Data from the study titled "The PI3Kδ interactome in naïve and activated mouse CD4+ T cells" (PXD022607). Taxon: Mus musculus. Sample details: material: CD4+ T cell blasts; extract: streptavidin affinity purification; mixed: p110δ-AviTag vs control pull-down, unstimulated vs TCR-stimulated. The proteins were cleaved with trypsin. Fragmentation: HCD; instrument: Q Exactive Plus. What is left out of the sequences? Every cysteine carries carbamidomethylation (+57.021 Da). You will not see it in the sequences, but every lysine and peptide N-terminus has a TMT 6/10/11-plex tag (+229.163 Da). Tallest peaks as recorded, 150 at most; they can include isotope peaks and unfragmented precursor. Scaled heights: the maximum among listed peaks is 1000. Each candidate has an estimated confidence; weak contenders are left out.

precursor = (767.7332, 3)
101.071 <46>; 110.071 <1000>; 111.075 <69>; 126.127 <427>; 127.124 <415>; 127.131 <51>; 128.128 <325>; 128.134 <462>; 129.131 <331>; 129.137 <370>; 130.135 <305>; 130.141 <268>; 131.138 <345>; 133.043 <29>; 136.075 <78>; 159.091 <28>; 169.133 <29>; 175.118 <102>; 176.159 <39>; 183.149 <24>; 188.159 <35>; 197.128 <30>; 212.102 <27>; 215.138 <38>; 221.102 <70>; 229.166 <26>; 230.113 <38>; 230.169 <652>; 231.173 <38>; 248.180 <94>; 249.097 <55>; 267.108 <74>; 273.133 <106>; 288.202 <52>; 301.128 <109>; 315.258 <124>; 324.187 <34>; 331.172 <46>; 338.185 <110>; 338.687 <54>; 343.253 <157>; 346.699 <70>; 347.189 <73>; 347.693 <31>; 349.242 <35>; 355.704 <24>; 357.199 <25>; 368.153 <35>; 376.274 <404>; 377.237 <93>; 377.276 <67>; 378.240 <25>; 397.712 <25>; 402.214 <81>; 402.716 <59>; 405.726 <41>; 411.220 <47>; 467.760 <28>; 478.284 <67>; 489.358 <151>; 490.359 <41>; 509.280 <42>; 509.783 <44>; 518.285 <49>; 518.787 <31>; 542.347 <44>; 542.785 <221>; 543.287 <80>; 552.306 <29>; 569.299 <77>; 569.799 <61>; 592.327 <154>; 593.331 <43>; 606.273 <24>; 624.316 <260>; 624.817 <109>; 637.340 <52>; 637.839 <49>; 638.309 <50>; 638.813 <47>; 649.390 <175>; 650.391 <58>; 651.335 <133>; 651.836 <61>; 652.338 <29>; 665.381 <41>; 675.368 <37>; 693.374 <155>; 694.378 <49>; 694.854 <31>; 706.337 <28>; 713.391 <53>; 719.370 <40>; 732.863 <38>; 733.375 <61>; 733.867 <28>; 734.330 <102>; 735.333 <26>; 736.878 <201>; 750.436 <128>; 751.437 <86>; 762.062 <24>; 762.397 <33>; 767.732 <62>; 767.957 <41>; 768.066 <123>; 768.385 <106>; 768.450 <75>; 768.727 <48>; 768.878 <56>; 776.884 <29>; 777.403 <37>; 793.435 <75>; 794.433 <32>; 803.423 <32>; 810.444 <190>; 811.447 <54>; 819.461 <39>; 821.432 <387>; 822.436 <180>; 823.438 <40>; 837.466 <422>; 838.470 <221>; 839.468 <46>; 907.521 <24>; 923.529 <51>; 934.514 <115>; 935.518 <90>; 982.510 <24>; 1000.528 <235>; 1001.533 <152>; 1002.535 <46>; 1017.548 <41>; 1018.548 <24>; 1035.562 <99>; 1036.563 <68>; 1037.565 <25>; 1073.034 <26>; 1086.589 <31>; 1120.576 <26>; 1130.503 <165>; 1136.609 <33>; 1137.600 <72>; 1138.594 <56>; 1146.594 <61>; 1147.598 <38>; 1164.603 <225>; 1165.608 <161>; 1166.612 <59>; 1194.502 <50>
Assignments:
m/z 376.27: y_1+ +K
m/z 489.36: y_2+ +I
m/z 649.39: y_3+ +C
m/z 750.44: y_4+ +T
m/z 837.47: y_5+ +S
m/z 1000.53: y_6+ +Y
m/z 569.30: y_7++ +H
m/z 377.24: b_1+ +F
m/z 478.28: b_2+ +T
m/z 592.33: b_3+ +N
m/z 693.37: b_4+ +T
m/z 821.43: b_5+ +Q
m/z 934.51: b_6+ +I
m/z 1035.56: b_7+ +T
m/z 1164.60: b_8+ +E
m/z 651.34: b_9++ +H
m/z 732.86: b_10++ +Y
m/z 819.46: y_5-H2O+
m/z 982.51: y_6-H2O+
m/z 675.37: b_4-H2O+
m/z 803.42: b_5-H2O+
m/z 1017.55: b_7-H2O+
m/z 1146.59: b_8-H2O+
m/z 349.24: a_1+
m/z 665.38: a_4+
m/z 793.44: a_5+
m/z 1136.61: a_8+
m/z 762.06: precursor-NH3+++
m/z 767.73: precursor+++
m/z 197.13: IT-H2O internal
m/z 212.10: TQ-H2O internal
m/z 215.14: IT internal
m/z 230.11: TQ internal
m/z 249.10: EH-H2O internal
m/z 267.11: EH internal
m/z 273.13: HY-CO internal
m/z 301.13: HY internal
m/z 368.15: TEH internal
m/z 101.07: Q immonium
m/z 110.07: H immonium
m/z 133.04: C(cam) immonium
m/z 136.08: Y immonium
m/z 230.17: tag ion
m/z 126.13: tag reporter
m/z 127.12: tag reporter
m/z 127.13: tag reporter
m/z 128.13: tag reporter
m/z 128.13: tag reporter
m/z 129.13: tag reporter
m/z 129.14: tag reporter
m/z 130.14: tag reporter
m/z 130.14: tag reporter
m/z 131.14: tag reporter
m/z 111.08: H immonium 13C
m/z 231.17: tag ion 13C
m/z 377.28: y_1+ 13C
m/z 378.24: b_1+ 13C
m/z 490.36: y_2+ 13C
m/z 569.80: y_7++ 13C
m/z 593.33: b_3+ 13C
m/z 650.39: y_3+ 13C
m/z 651.84: b_9++ 13C
m/z 652.34: b_9++ 13C2
m/z 694.38: b_4+ 13C
m/z 751.44: y_4+ 13C
m/z 762.40: precursor-NH3+++ 13C
m/z 768.07: precursor+++ 13C
m/z 794.43: a_5+ 13C
m/z 822.44: b_5+ 13C
m/z 823.44: b_5+ 13C2
m/z 838.47: y_5+ 13C
m/z 839.47: y_5+ 13C2
m/z 935.52: b_6+ 13C
m/z 1001.53: y_6+ 13C
m/z 1002.54: y_6+ 13C2
m/z 1018.55: b_7-H2O+ 13C
m/z 1036.56: b_7+ 13C
m/z 1037.57: b_7+ 13C2
m/z 1147.60: b_8-H2O+ 13C
m/z 1165.61: b_8+ 13C
m/z 1166.61: b_8+ 13C2
Sequences that fit: {"FTNTQITEHYSTCIK": 0.99}
Bonds covered: 14 of 14 | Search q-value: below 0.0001 | Protein: Condensin complex subunit 2 (Ncaph, Q8C156) | Protein positions: 97-111 | Protein's organism: Mus musculus | Order taken from the database: none